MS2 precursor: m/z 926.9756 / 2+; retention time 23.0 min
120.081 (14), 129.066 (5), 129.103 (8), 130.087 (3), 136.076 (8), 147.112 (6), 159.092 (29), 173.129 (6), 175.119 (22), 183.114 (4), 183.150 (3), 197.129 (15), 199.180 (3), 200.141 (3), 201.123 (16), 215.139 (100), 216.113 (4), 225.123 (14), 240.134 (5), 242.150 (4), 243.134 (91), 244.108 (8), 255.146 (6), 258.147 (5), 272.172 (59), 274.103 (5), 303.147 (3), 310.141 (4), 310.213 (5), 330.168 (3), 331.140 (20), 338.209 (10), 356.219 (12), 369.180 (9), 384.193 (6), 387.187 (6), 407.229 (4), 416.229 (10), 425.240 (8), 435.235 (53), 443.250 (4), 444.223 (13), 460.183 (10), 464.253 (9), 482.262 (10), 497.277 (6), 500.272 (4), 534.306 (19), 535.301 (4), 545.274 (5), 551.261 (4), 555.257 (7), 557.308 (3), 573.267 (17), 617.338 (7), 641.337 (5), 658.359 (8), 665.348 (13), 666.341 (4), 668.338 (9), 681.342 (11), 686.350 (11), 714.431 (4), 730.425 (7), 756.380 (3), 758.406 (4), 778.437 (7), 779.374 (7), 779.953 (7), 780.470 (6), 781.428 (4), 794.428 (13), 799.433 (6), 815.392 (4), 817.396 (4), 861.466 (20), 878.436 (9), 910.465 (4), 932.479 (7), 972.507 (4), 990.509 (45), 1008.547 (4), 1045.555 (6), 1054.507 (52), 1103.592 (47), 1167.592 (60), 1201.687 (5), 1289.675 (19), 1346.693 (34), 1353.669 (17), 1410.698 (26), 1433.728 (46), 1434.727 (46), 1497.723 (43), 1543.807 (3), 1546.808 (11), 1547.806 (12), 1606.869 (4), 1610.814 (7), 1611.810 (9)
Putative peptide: EIISGWLEMLM[Oxidation]VYPR 65% / EIISGWLEM[Oxidation]LMVYPR 30%
Measured neutral mass: 1851.937 Da
Marked peaks, taking the likeliest candidate:
m/z 215.14: a2
m/z 243.13: b2
m/z 1167.59: y9
m/z 272.17: y2
m/z 435.24: y3
m/z 1054.51: y8
m/z 1103.59: y9-CH4SO
m/z 1434.73: y12-CH4SO isotope
m/z 1433.73: y12-CH4SO
m/z 990.51: y8-CH4SO
m/z 1497.72: y12
m/z 1346.69: y11-CH4SO
m/z 159.09: Imm-W
m/z 1410.70: y11
m/z 175.12: y1
m/z 861.47: y7-CH4SO
m/z 331.14: int SGW
m/z 534.31: y4
m/z 1289.68: y10-CH4SO
m/z 1353.67: y10
m/z 201.12: int IS
m/z 225.12: b2-H2O
m/z 794.43: y6
m/z 444.22: int ISGW
m/z 356.22: b3
m/z 1547.81: y13-CH4SO isotope
m/z 686.35: b6
m/z 681.34: y5
m/z 1546.81: y13-CH4SO
m/z 338.21: b3-H2O
m/z 482.26: b5-H2O
m/z 668.34: b6-H2O
m/z 1611.81: y13 isotope
m/z 244.11: int GW
m/z 136.08: Imm-Y
m/z 658.36: a6
m/z 425.24: b4-H2O
m/z 617.34: y5-CH4SO
m/z 730.43: y6-CH4SO
m/z 1610.81: y13
m/z 799.43: b7
m/z 173.13: int IS-CO
m/z 255.15: y2-NH3
m/z 240.13: int ISG-H2O
m/z 258.15: int ISG
m/z 443.25: b4
m/z 910.47: b8-H2O
m/z 216.11: int GW-CO
m/z 500.27: b5
m/z 183.11: int IS-H2O
m/z 781.43: b7-H2O

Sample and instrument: Recorded for this sample: strain: H9c2. For digestion, trypsin was used. Fragmentation was done with HCD.